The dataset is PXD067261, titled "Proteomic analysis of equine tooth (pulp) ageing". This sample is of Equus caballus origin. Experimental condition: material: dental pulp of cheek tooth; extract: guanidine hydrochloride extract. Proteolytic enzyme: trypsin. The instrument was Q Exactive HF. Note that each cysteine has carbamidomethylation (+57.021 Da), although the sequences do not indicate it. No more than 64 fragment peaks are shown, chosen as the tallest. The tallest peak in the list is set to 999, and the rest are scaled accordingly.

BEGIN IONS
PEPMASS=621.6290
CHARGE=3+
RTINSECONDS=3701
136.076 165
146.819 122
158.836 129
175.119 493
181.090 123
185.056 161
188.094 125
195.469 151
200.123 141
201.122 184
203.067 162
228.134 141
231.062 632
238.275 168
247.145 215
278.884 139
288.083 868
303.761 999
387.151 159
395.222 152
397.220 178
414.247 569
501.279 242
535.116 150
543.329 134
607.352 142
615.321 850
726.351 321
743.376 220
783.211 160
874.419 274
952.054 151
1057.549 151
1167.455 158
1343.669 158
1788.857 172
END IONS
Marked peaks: 175.119: y1; 203.067: a2; 228.134: int. VQ; 231.062: b2; 247.145: int. VF; 288.083: b3; 387.151: b4; 397.220: y4-NH3; 414.247: y4; 501.279: y5; 615.321: y6; 726.351: y7-NH3; 743.376: y7; 874.419: y8
Best candidate: DN(deam)GVFVQEVMQNSPAAR, probability 95%
Modified residues: deamidation on N2
Elemental formula: C78H123N23O28S
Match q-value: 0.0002
Protein's organism: Equus caballus
Observed mass: 1861.865 Da